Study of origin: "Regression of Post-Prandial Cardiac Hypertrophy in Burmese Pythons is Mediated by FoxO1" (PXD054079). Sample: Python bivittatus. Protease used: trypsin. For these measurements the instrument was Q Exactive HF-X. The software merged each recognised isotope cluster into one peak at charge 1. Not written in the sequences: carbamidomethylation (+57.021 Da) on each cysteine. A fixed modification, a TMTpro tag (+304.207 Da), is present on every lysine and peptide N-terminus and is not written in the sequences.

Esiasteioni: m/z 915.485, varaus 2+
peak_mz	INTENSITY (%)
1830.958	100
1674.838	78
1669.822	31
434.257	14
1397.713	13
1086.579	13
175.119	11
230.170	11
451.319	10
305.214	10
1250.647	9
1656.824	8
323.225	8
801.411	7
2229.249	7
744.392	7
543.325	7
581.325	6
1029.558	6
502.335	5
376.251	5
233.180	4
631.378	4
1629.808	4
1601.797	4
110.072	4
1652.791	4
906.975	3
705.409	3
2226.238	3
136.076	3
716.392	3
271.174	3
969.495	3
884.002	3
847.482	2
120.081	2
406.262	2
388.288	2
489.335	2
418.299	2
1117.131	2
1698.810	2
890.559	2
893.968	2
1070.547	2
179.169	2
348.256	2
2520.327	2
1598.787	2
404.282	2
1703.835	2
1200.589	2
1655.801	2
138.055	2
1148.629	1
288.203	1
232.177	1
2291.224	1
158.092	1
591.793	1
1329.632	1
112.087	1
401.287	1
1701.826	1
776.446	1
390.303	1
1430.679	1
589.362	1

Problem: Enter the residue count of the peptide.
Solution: Residue count: 13.

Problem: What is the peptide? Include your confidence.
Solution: EFYGPATEETILR
Posterior probability: 0.99
Other possibilities: none

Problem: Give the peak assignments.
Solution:
| m/z | ion |
|---|---|
| 112.087 | immonium R-NH3 |
| 120.081 | immonium F |
| 136.076 | immonium Y |
| 158.092 | y1-NH3 |
| 175.119 | y1 |
| 271.174 | y2-NH3 |
| 288.203 | y2 |
| 305.214 | intact tag |
| 401.287 | y3 |
| 406.262 | a1 |
| 434.257 | b1 |
| 502.335 | y4 |
| 581.325 | b2 |
| 631.378 | y5 |
| 716.392 | a3 |
| 744.392 | b3 |
| 801.411 | b4 |
| 906.975 | parent-NH3^2+ |
| 969.495 | b6 |
| 1029.558 | y9 |
| 1070.547 | b7 |
| 1086.579 | y10 |